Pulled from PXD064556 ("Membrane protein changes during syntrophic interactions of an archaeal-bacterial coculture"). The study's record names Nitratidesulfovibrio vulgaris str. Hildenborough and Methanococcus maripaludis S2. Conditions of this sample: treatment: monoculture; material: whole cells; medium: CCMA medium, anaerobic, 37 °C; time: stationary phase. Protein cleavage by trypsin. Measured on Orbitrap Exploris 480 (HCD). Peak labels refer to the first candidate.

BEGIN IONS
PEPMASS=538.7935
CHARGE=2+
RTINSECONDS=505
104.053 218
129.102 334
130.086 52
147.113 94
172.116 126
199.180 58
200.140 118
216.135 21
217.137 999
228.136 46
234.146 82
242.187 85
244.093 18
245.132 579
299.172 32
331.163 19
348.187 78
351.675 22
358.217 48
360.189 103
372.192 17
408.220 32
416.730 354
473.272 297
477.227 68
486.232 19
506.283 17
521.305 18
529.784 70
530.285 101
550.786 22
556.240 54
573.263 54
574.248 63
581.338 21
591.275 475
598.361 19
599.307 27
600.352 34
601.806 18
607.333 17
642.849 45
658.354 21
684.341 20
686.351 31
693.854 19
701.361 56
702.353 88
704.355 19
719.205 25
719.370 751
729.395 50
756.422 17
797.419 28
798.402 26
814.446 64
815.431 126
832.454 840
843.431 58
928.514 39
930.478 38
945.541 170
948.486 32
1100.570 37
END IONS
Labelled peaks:
  147.113 y1+ +K
  234.146 y2+ +S
  348.187 y3+ +N
  477.227 y4+ +E
  591.275 y5+ +N
  719.370 y6+ +K
  360.189 y6++
  832.454 y7+ +I
  416.730 y7++
  945.541 y8+ +L
  473.272 y8++
  245.132 b2+ +ML
  358.217 b3+ +I
  600.352 b5+ +KN
  729.395 b6+ +E
  930.478 b8+ +NS
  129.102 y1-H2O+
  130.086 y1-NH3+
  216.135 y2-H2O+
  331.163 y3-NH3+
  573.263 y5-H2O+
  574.248 y5-NH3+
  701.361 y6-H2O+
  351.675 y6-NH3++
  814.446 y7-H2O+
  815.431 y7-NH3+
  408.220 y7-NH3++
  928.514 y8-NH3+
  217.137 a2+
  529.784 precursor-H2O++
  530.285 precursor-NH3++
  242.187 internal IK
  244.093 internal NE
  486.232 internal KNEN
  104.053 imm(M)
Peptide call: MLIKNENSK [99%]
Matched intensity: 86% | Bond coverage: 8 of 8 | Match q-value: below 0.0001 | Precursor neutral mass: 1075.572 Da | Order taken from the database: none